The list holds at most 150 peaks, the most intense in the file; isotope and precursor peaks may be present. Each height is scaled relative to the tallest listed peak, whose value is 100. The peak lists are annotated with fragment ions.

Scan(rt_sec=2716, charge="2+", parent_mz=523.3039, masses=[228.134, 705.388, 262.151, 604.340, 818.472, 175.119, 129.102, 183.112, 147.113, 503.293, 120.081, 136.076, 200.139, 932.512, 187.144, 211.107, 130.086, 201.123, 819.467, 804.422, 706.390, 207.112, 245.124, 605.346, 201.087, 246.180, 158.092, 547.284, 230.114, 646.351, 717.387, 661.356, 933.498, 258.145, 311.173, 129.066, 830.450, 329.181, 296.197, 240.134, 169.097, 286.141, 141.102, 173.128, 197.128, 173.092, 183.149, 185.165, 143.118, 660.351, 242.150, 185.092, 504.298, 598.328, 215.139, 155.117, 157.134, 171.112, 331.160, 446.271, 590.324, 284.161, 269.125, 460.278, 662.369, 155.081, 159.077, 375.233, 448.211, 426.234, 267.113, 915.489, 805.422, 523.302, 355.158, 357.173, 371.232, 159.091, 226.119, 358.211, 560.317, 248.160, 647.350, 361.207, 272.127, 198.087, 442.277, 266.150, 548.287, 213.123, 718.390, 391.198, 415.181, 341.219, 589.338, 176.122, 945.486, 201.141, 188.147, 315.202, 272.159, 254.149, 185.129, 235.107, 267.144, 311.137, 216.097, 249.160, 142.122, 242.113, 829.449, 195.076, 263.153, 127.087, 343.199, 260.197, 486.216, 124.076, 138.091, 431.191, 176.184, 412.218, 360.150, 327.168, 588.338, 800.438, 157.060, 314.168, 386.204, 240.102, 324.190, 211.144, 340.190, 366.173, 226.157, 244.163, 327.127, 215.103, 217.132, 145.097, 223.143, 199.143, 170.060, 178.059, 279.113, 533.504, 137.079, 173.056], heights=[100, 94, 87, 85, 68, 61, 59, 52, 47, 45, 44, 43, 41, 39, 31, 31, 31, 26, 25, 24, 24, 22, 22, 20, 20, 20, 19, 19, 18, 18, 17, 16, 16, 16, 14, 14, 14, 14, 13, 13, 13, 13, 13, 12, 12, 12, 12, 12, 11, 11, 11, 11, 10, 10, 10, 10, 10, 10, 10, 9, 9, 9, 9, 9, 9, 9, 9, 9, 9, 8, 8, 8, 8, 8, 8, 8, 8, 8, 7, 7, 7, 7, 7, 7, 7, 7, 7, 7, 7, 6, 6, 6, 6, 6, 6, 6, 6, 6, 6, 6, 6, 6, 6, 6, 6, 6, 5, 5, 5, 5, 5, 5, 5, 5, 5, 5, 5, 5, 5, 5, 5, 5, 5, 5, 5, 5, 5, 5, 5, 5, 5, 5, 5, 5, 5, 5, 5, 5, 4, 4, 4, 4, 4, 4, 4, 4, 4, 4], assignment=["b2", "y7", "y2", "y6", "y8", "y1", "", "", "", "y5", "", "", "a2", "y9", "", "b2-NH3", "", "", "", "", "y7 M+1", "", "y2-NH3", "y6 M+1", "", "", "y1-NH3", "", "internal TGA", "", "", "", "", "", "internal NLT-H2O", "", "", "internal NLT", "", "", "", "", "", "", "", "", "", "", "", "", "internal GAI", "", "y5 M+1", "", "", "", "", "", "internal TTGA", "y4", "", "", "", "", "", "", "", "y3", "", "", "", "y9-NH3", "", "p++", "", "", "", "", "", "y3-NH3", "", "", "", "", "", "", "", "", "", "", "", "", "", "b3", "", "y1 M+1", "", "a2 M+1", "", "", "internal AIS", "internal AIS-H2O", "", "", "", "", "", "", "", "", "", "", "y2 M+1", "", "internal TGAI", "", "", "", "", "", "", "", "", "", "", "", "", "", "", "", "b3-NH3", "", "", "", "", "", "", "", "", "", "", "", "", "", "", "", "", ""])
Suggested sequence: INLTTGAISR
Estimated confidence: 0.99
Modified residues: none; Theoretical neutral mass: 1044.5928 Da; Explained intensity: 42%; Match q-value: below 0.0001; Protein match: Aldehyde ferredoxin oxidoreductase (PMI0069, B4EU06); Protein positions: 12-21; Taxon: Proteus mirabilis

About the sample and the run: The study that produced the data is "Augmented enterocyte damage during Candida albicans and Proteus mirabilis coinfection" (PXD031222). The study covers Candida albicans and Proteus mirabilis HI4320. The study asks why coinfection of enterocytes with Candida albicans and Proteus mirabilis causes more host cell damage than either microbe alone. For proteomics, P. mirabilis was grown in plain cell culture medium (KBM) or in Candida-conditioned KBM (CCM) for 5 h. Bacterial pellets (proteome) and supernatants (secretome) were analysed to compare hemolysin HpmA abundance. Sample conditions: strain: HI4320; medium: KBM cell culture medium; treatment: none (unconditioned medium); time: 5 h. Protein cleavage by trypsin. Tandem mass spectra were obtained on Q Exactive HF.